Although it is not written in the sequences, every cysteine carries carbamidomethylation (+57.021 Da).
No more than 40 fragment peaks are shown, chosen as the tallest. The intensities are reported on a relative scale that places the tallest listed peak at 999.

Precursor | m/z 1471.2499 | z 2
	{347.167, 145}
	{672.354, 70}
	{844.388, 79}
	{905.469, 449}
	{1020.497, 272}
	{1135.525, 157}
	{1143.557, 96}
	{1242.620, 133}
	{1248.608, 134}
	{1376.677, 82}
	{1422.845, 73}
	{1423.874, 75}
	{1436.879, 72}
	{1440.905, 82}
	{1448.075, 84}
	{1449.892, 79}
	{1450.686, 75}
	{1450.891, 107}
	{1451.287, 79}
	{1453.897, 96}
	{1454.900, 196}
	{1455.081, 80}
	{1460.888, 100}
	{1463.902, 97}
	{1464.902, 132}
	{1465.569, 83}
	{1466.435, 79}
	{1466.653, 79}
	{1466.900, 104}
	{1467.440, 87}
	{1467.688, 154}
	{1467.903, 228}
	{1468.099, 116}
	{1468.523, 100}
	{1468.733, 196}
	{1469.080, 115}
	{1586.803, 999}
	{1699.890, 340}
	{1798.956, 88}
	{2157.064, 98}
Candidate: WLVCLLDDQVLPLQIDN[+0.9840]GSTTLVGDR, probable, 90%
Modifications: deamidation on N17
Elemental formula: C129H209N33O43S
Theoretical neutral mass: 2940.4903 Da
Intensity explained: 52%
Backbone bonds with an ion: 11 of 25
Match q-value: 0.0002
From protein: Glycine--tRNA ligase beta subunit (glyS, Q55690)
Organism: Synechocystis sp.
Stretches of unproven order: W1-L5, D7-Q9, P12-L13, G18-V23, G24-R26
Assigned peaks:
347.167 y3
672.354 b5
905.469 y9
1020.497 y10
1135.525 y11
1143.557 b9
1242.620 b10
1248.608 y12
1376.677 y13
1586.803 y15
1699.890 y16
1798.956 y17
2157.064 y20

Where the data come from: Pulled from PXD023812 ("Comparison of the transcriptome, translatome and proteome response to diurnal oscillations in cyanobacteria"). The sample under study is from Synechocystis sp. PCC 6803 substr. GT-I. Conditions of this sample: strain: PCC 6803 substrain GT-I; material: cells; medium: BG-11; setting: turbidostat photobioreactor, artificial day-night light regime, 7% CO2. Proteins were subjected to digestion with trypsin. The measurements used Q Exactive HF as the mass spectrometer and HCD for fragmentation.